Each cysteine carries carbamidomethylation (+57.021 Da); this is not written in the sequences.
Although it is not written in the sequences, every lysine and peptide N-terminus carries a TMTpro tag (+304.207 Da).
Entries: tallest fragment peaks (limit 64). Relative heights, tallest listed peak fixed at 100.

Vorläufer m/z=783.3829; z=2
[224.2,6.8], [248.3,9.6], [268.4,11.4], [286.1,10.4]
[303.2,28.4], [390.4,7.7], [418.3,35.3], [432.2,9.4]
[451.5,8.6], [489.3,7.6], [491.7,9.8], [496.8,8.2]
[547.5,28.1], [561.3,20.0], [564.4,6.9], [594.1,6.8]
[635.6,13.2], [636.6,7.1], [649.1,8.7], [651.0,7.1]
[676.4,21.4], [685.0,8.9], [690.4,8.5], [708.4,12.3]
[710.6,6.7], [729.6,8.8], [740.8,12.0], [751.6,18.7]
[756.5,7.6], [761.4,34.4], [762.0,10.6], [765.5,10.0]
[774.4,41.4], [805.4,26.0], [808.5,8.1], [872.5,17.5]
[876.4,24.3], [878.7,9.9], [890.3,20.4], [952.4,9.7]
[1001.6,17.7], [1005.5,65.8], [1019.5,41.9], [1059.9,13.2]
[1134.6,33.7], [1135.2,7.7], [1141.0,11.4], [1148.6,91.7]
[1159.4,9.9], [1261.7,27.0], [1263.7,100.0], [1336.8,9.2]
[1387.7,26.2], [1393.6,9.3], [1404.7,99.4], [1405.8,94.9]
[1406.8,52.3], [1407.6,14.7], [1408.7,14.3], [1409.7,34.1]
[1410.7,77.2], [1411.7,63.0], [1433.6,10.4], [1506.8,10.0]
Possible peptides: {"LEEEAEEEQR": "99%"}
Calculated monoisotopic mass: 1564.7541 Da
Explained intensity: 41%
Protein: Phosducin-like protein 3 (PDCL3, Q9H2J4)
Neutral mass: 1564.751 Da
Order taken from the database: Q9-R10
Assignments:
[224.2,6.8] unassigned, [248.3,9.6] unassigned, [268.4,11.4] unassigned, [286.1,10.4] y(2)-NH3
[303.2,28.4] y(2), [390.4,7.7] a(1), [418.3,35.3] b(1), [432.2,9.4] y(3)
[451.5,8.6] unassigned, [489.3,7.6] unassigned, [491.7,9.8] unassigned, [496.8,8.2] unassigned
[547.5,28.1] unassigned, [561.3,20.0] y(4), [564.4,6.9] unassigned, [594.1,6.8] unassigned
[635.6,13.2] unassigned, [636.6,7.1] unassigned, [649.1,8.7] unassigned, [651.0,7.1] unassigned
[676.4,21.4] b(3), [685.0,8.9] unassigned, [690.4,8.5] y(5), [708.4,12.3] unassigned
[710.6,6.7] unassigned, [729.6,8.8] unassigned, [740.8,12.0] unassigned, [751.6,18.7] unassigned
[756.5,7.6] unassigned, [761.4,34.4] y(6), [762.0,10.6] unassigned, [765.5,10.0] unassigned
[774.4,41.4] precursor-H2O++, [805.4,26.0] b(4), [808.5,8.1] unassigned, [872.5,17.5] unassigned
[876.4,24.3] b(5), [878.7,9.9] unassigned, [890.3,20.4] y(7), [952.4,9.7] unassigned
[1001.6,17.7] unassigned, [1005.5,65.8] b(6), [1019.5,41.9] y(8), [1059.9,13.2] unassigned
[1134.6,33.7] b(7), [1135.2,7.7] unassigned, [1141.0,11.4] unassigned, [1148.6,91.7] y(9)
[1159.4,9.9] unassigned, [1261.7,27.0] unassigned, [1263.7,100.0] b(8), [1336.8,9.2] unassigned
[1387.7,26.2] unassigned, [1393.6,9.3] unassigned, [1404.7,99.4] unassigned, [1405.8,94.9] unassigned
[1406.8,52.3] unassigned, [1407.6,14.7] unassigned, [1408.7,14.3] unassigned, [1409.7,34.1] unassigned
[1410.7,77.2] unassigned, [1411.7,63.0] unassigned, [1433.6,10.4] unassigned, [1506.8,10.0] unassigned

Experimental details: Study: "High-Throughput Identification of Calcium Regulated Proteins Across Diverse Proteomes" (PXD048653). Origin (species): Homo sapiens. Sample details: strain: HEK293T; material: cell lysate, soluble fraction after heating; treatment: thermal gradient 42-62 °C (PISA); fraction: 2. enzyme=trypsin. Peptides were fragmented with CID and the spectra were recorded on Orbitrap Eclipse. Fragment masses are of low resolution, good to about 0.5 m/z.